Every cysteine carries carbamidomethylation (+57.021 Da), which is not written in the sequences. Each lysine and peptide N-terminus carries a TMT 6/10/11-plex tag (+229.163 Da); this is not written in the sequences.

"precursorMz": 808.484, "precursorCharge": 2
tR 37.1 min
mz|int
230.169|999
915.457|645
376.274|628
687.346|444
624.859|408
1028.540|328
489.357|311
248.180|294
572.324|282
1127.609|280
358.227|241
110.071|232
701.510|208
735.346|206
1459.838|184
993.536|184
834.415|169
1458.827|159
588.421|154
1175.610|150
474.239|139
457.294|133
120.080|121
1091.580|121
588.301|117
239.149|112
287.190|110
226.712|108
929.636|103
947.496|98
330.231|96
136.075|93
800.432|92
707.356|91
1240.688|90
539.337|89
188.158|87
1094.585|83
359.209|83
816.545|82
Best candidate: GAVDDLDLVIK
Certainty: 99%
PTMs: only the fixed ones
Chemical formula: C67[13C]8H128N14[15N]2O22
Intensity explained: 59%
Observed mass: 1614.953 Da
Order not shown by the fragments: none
Peaks accounted for:
mz,ion
230.169,tag ion
287.190,b1
330.231,a2
358.227,b2
376.274,y1
457.294,b3
489.357,y2
572.324,b4
588.421,y3
687.346,b5
701.510,y4
800.432,b6
915.457,b7
1028.540,b8
1127.609,b9
1240.688,b10

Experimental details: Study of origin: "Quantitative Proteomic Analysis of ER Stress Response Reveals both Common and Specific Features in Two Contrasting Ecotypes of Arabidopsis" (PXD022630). Derived from Arabidopsis thaliana. Digestion was done with trypsin. For these measurements the instrument was Q Exactive and fragmentation was done by HCD.